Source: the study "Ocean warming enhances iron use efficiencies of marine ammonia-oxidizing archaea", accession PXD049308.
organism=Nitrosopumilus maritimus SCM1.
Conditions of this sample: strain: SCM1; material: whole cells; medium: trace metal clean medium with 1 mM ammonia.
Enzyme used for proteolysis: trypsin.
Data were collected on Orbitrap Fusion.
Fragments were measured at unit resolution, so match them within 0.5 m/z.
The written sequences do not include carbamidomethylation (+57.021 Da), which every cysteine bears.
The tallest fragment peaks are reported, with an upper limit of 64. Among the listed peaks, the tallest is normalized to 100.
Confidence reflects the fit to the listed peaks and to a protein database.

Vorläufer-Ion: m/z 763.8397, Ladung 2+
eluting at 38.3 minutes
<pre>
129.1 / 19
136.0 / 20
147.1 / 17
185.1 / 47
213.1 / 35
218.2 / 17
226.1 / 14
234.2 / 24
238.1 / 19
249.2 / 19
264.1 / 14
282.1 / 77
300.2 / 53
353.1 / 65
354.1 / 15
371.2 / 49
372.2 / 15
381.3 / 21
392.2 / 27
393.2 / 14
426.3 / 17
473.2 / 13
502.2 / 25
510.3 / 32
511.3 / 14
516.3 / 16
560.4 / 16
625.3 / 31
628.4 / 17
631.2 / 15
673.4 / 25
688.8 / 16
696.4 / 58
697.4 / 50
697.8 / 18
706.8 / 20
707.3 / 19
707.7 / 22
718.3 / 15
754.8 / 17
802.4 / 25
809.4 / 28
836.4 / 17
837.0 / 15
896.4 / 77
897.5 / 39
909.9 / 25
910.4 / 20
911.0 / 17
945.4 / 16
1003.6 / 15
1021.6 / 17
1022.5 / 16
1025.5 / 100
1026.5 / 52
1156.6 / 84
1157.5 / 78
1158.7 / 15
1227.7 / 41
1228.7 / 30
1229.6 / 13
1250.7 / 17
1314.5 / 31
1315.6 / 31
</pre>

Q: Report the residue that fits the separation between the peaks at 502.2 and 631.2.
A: That is a gap of 129.0, so it matches glutamate (E) (residue mass 129.0).

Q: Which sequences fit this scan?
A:
1) DPSAMESIADEFSK | high

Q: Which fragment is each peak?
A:
* 129.1 = y1-H2O
* 147.1 = y1
* 185.1 = a2
* 213.1 = b2
* 234.2 = y2
* 282.1 = b3-H2O
* 300.2 = b3
* 353.1 = b4-H2O
* 354.1 = b4-H2O iso1
* 371.2 = b4
* 372.2 = b4 iso1
* 381.3 = y3
* 502.2 = b5
* 510.3 = y4
* 511.3 = y4 iso1
* 625.3 = y5
* 631.2 = b6
* 696.4 = y6
* 718.3 = b7
* 754.8 = parent-H2O^2
* 809.4 = y7
* 896.4 = y8
* 897.5 = y8 iso1
* 1025.5 = y9
* 1026.5 = y9 iso1
* 1156.6 = y10
* 1157.5 = y10 iso1
* 1227.7 = y11
* 1228.7 = y11 iso1
* 1314.5 = y12
* 1315.6 = y12 iso1

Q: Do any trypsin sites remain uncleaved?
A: None were missed.